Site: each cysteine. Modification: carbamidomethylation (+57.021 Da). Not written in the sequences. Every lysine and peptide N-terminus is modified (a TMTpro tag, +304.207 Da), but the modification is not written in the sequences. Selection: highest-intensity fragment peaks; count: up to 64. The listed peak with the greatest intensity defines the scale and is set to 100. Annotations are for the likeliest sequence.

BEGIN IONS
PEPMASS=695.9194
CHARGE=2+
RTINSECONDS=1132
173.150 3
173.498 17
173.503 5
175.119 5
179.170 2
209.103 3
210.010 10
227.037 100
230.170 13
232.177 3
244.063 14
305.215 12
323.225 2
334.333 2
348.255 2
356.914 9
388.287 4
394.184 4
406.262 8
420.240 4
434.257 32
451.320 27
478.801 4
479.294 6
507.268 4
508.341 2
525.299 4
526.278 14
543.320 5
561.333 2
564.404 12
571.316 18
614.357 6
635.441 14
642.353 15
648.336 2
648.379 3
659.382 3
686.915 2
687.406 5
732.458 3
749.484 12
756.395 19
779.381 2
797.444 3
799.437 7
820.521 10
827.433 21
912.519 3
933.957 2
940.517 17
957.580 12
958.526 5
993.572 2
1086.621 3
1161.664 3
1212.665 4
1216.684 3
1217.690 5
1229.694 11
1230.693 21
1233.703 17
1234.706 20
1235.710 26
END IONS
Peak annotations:
451.320  y(1)
564.404  y(2)
635.441  y(3)
749.484  y(4)
820.521  y(5)
957.580  y(6)
479.294  y(6)(2+)
434.257  b(1)
571.316  b(2)
642.353  b(3)
756.395  b(4)
827.433  b(5)
940.517  b(6)
732.458  y(4)-NH3
406.262  a(1)
543.320  a(2)
614.357  a(3)
799.437  a(5)
912.519  a(6)
686.915  precursor-H2O(2+)
687.406  precursor-NH3(2+)
394.184  internal HANA
305.215  cleaved tag
What it could be:
1) EHANALK | 99%
Modified residues: only the fixed ones; Theoretical neutral mass: 1389.8225 Da; Precursor mass error: +1.2 ppm; Share of listed intensity explained: 43%; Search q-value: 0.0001; Precursor neutral mass: 1389.824 Da; Order not fixed by the main ion series: none

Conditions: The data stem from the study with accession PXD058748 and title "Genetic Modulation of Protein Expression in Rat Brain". Organism: Rattus norvegicus. Sample conditions: material: whole brain. Protein cleavage by trypsin. Instrument: Orbitrap Fusion (fragmentation by HCD).